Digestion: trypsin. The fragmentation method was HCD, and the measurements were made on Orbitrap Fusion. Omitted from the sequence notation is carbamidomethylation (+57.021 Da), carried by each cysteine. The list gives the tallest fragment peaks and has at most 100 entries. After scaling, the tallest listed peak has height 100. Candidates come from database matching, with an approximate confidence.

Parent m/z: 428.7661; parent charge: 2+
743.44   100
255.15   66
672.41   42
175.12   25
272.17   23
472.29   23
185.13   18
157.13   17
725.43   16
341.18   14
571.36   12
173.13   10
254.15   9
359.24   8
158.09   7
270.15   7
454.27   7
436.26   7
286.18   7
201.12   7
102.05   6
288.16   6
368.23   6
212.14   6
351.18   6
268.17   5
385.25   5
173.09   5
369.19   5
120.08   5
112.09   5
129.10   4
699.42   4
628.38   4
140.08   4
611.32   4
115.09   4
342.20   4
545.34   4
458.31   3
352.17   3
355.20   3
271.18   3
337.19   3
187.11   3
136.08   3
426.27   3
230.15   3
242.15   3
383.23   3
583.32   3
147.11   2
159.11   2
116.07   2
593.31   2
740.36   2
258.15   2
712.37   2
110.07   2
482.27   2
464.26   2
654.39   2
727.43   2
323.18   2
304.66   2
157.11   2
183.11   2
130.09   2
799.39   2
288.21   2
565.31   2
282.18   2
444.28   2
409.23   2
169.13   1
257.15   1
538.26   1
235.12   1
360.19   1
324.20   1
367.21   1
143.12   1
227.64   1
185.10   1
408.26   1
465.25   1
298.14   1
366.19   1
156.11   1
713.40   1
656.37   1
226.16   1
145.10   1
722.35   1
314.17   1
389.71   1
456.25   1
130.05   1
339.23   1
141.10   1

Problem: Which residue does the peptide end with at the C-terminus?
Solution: Arginine, R.

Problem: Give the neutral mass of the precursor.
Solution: 855.518 Da = 2 × (m/z − 1.00728).

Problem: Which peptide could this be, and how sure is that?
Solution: LADVVLAR
Reliability: very likely

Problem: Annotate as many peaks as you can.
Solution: 112.09: R-NH3 immonium, 157.11: y1-H2O+, 157.13: a2+, 158.09: y1-NH3+, 175.12: y1+, 185.13: b2+, 314.17: int(DVV), 359.24: y3+, 458.31: y4+, 672.41: y6+, 725.43: y7-H2O+, 743.44: y7+

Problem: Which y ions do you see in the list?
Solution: y1, y3, y4, y6 and y7.

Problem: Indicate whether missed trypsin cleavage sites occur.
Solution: None.

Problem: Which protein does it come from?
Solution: RNA-binding protein 48 (Rbm48, H9H9R8), residues 29 to 36.

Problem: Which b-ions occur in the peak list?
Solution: b2.